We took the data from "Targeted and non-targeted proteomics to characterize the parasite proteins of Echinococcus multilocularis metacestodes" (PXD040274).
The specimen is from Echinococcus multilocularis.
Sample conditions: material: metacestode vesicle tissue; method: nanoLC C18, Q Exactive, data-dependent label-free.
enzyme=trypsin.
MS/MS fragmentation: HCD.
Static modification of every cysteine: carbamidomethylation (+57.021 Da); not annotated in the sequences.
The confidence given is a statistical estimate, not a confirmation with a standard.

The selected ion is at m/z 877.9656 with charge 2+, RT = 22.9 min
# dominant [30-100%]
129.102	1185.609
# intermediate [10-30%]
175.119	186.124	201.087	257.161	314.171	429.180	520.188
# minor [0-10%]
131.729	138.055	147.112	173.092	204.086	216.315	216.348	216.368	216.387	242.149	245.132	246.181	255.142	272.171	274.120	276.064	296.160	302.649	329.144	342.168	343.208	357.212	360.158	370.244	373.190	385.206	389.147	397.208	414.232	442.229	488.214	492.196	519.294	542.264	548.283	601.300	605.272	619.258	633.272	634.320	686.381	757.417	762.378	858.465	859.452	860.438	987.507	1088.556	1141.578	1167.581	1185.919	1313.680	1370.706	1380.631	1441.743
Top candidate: AELAGKPTETATLEAPR
ID confidence: 0.99
PTMs: none; Chemical formula: C75H127N21O27; Theoretical neutral mass: 1753.9210 Da; Mass error: -2.5 ppm; Bonds covered: 13 of 16; From protein: Actin bining FH2 domain containing protein 3 (EmuJ_000493600, A0A068XYY2); Position in protein: 359-375; Protein's organism: Echinococcus multilocularis
Peak assignments: {"a2": 173.092, "y1": 175.119, "int(GK)": 186.124, "b2": 201.087, "int(LAG)": 242.149, "y2-NH3": 255.142, "int(AGK)": 257.161, "y2": 272.171, "b3-H2O": 296.160, "b3": 314.171, "y3": 343.208, "a4": 357.212, "int(LAGK)": 370.244, "b4": 385.206, "a5": 414.232, "b5": 442.229, "y6": 686.381, "y7": 757.417, "y8": 858.465, "y9": 987.507, "y10": 1088.556, "y11": 1185.609}